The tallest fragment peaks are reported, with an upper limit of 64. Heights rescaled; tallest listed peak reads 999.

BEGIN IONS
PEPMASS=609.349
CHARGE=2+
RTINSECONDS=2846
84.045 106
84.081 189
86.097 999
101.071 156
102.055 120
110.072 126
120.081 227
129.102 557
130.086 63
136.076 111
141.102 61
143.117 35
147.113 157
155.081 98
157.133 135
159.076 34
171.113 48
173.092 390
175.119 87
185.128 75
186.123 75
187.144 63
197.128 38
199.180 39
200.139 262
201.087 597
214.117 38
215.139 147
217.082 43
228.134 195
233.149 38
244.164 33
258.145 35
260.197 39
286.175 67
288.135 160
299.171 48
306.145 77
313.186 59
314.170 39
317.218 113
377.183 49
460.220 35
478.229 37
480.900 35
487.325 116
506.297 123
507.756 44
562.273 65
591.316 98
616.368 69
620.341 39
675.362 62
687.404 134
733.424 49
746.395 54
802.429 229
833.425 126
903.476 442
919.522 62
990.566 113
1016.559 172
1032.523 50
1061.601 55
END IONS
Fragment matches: y1+ (147.11); y4+ (506.30); y5+ (620.34); y6+ (733.42); y8+ (919.52); y9+ (990.57); y10+ (1061.60); b2+ (228.13); b3+ (299.17); y1-NH3+ (130.09); a1+ (129.10); a2+ (200.14); int(ASV) (258.15); imm. K-NH3 (84.08); imm. L/I (86.10); imm. Y (136.08)
Peptide: [Carbamidomethyl]-VAASVLNPYVK
Reliability: likely
Runners-up: none
Precursor neutral mass: 1216.683 Da

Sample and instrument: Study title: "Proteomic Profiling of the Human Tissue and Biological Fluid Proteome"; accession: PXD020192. Material from Homo sapiens was analysed. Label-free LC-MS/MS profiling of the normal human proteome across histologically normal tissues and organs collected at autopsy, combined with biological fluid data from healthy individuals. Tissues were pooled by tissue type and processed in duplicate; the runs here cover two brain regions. The proteins were cleaved with trypsin. Precursors were fragmented using HCD; instrument: Q Exactive HF.